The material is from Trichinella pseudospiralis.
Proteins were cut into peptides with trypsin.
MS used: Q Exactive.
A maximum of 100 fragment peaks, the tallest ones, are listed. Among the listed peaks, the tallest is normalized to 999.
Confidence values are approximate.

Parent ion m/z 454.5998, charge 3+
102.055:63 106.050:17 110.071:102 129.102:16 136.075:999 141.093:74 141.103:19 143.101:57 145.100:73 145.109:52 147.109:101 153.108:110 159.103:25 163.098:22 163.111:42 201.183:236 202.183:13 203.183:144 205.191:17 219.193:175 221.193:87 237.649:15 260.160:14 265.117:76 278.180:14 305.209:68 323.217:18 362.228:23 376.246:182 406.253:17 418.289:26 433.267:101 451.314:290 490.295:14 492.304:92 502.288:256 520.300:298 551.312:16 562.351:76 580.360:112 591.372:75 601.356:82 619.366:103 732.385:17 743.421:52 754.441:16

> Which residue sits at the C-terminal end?
Lysine, i.e. K.

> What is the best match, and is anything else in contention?
(itraq8)-AGSVYEK(itraq8) (0.99)

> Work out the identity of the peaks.
136.075 [immonium Y]; 520.300 [b(3)]; 451.314 [y(1)]; 502.288 [b(3)-H2O]; 376.246 [b(1)]; 580.360 [y(2)]; 619.366 [b(4)]; 433.267 [b(2)]; 492.304 [a(3)]; 601.356 [b(4)-H2O]; 562.351 [y(2)-H2O]; 591.372 [a(4)]; 305.209 [tag ion]; 102.055 [immonium E]; 743.421 [y(3)]

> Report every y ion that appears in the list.
y1, y2 and y3.

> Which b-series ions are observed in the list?
b1, b2, b3 and b4.